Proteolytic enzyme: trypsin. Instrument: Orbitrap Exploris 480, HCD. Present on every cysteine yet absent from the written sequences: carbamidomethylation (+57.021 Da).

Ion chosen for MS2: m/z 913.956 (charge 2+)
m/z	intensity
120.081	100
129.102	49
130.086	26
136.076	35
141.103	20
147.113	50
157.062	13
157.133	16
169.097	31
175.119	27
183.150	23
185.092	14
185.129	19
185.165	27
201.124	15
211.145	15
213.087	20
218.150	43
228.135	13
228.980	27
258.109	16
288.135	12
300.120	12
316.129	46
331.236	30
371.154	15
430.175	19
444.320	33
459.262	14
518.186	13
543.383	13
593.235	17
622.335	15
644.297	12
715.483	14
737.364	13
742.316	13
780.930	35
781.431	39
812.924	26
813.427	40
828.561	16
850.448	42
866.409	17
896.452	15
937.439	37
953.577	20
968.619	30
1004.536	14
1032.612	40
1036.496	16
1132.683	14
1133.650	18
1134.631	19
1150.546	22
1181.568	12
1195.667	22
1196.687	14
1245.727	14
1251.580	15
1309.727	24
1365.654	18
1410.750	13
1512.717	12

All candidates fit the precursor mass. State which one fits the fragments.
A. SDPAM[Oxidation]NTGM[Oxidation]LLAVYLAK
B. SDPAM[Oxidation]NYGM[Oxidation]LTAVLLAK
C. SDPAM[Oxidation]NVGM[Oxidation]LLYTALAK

B, sequence SDPAM[Oxidation]NYGM[Oxidation]LTAVLLAK. b and y ions matched to peaks: 9 for A, 14 for B and 9 for C.

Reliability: almost certain
Ions assigned: y1-H2O 129.102 | y1-NH3 130.086 | imm(Y) 136.076 | y1 147.113 | y2-NH3 201.124 | y2 218.150 | b3 300.120 | y3 331.236 | b4 371.154 | int(PAM[Oxidation]N) 430.175 | y4 444.320 | b5 518.186 | y5 543.383 | int(PAM[Oxidation]NY) 593.235 | y7 715.483 | y15-CH4SO^2+ 780.930 | y15-CH4SO^2+ isotope 781.431 | y15^2+ 812.924 | y15^2+ isotope 813.427 | y8 828.561 | y10-CH4SO 968.619 | y10 1032.612 | y11 1195.667 | y12-CH4SO 1245.727 | y12 1309.727